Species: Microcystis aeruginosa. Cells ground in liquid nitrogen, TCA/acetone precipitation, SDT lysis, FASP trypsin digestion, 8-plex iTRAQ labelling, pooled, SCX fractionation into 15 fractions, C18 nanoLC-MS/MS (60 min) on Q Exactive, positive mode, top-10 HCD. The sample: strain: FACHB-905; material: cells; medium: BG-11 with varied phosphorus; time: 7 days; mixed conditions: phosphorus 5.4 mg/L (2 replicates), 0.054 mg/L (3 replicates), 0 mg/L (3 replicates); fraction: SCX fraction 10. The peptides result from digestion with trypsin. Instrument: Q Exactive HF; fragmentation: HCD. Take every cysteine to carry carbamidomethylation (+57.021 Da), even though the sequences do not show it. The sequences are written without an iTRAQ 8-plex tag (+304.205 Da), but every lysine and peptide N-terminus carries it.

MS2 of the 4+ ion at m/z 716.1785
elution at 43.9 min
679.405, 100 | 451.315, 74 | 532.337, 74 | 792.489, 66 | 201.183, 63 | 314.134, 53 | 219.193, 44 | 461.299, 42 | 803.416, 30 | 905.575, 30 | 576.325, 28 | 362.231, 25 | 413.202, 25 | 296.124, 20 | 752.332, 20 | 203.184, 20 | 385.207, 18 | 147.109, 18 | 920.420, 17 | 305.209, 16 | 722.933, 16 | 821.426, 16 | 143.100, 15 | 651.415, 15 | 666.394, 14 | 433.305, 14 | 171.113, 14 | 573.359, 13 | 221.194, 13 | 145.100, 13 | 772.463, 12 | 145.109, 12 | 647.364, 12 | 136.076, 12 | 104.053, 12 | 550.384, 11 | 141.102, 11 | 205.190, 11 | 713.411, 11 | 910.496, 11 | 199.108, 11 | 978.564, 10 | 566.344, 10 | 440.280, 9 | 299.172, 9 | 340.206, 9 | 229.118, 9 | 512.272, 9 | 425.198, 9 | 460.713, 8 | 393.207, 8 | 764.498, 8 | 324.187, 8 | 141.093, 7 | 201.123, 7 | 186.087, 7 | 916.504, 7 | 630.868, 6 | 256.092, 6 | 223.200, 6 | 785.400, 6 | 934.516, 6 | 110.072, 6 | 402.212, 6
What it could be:
1. VEFLLPTDVVLADKFDK, probability 0.90
Chemical formula: C113[13C]21H217N28[15N]3O36
Intensity explained: 16%
Peak identities: {"451.315": "y1", "566.344": "y2", "713.411": "y3", "573.359": "y4++", "630.868": "y5++", "666.394": "y6++", "722.933": "y7++", "772.463": "y8++", "978.564": "y12++", "433.305": "y1-H2O", "305.209": "cleaved tag"}